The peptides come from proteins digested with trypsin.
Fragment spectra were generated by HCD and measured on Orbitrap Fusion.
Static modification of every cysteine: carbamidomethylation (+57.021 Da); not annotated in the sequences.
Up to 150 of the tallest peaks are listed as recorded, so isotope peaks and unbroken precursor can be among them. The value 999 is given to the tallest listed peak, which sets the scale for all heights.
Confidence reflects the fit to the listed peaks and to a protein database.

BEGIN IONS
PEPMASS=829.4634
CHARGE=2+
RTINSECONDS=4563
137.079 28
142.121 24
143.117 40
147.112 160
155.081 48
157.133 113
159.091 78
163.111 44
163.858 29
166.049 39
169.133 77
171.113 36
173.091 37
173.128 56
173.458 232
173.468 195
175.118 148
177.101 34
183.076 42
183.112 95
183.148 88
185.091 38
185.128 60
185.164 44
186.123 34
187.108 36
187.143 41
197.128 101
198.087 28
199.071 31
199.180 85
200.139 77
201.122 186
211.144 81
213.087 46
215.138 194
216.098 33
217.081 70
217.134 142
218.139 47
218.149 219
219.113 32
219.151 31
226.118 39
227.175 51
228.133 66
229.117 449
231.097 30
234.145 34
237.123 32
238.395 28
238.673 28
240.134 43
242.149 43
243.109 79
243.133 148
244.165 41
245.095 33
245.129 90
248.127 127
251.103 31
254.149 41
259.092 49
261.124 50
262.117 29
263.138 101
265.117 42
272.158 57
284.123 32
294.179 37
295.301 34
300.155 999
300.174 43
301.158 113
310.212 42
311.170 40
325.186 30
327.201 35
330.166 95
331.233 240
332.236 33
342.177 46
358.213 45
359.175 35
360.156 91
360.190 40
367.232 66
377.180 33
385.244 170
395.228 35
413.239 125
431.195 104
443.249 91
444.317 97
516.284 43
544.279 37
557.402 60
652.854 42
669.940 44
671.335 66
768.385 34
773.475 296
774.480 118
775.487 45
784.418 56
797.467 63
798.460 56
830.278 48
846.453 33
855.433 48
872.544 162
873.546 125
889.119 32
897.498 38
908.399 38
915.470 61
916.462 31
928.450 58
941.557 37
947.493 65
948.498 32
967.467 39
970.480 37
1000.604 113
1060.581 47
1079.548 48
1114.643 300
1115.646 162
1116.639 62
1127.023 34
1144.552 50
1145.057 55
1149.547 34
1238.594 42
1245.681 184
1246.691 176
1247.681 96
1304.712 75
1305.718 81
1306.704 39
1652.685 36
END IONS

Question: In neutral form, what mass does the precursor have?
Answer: Mass (neutral) 1656.912 Da, computed as (m/z − 1.00728) × 2.

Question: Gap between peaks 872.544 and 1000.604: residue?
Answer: The distance between the peaks is 128.060, which fits the residue mass of glutamine (Q), 128.059.

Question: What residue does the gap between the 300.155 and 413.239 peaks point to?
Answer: Here the gap is 113.084, a match for leucine or isoleucine (L/I) with its residue mass of 113.084.

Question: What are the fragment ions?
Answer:
147.112 y1 +K
218.149 y2 +A
331.233 y3 +I
444.317 y4 +I
557.402 y5 +L
773.475 y7 +SE
872.544 y8 +V
1000.604 y9 +Q
1114.643 y10 +N
1245.681 y11 +M
229.117 b2 +LD
300.155 b3 +A
413.239 b4 +L
544.279 b5 +M
200.139 y2-H2O
395.228 b4-H2O
201.122 a2
272.158 a3
385.244 a4
516.284 a5
157.133 internal AL-CO
185.128 internal AL
187.108 internal VS
199.071 internal SE-H2O
199.180 internal LI-CO
215.138 internal EL-CO
217.081 internal SE
227.175 internal LI
228.133 internal QV
243.109 internal NQ
243.133 internal EL
330.166 internal SEL
342.177 internal NQV
359.175 internal LMN
431.195 internal DALM
443.249 internal SELI
219.151 y2 M+1
301.158 b3 M+1
332.236 y3 M+1
774.480 y7 M+1
775.487 y7 M+2
873.546 y8 M+1
1115.646 y10 M+1
1116.639 y10 M+2
1246.691 y11 M+1

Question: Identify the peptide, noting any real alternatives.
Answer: LDALMNQVSELIIAK (99%)